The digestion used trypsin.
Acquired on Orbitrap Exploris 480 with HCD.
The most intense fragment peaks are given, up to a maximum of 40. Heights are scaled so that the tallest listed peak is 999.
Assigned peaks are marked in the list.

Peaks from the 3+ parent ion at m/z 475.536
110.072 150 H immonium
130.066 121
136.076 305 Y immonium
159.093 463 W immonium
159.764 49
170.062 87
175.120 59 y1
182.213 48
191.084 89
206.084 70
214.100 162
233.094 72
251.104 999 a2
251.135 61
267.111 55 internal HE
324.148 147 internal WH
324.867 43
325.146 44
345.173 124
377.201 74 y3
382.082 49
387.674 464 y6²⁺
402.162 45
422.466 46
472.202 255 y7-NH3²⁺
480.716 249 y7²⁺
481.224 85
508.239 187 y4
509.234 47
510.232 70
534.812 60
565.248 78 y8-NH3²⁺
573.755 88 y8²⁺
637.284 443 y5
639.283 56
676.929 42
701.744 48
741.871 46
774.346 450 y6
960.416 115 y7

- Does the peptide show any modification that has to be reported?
  Modifications to report: none.

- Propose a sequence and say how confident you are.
  DYWWHEMMAR
Confidence in the match: 0.99
Close rivals: none

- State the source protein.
  Acetyl-coenzyme A synthetase (acsA, A0A1M6ANU2, Desulfofundulus thermosubterraneus), residues 237 to 246.

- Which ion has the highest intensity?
  You are looking at a2 at m/z 251.104, which corresponds to the first 2 residues (DY), charge 1+, minus CO.

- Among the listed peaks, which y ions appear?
  y1, y3, y4, y5, y6, y7 and y8.

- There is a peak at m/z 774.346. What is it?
  m/z 774.346 is labelled y6, which refers to the last 6 residues (HEMMAR), charge 1+.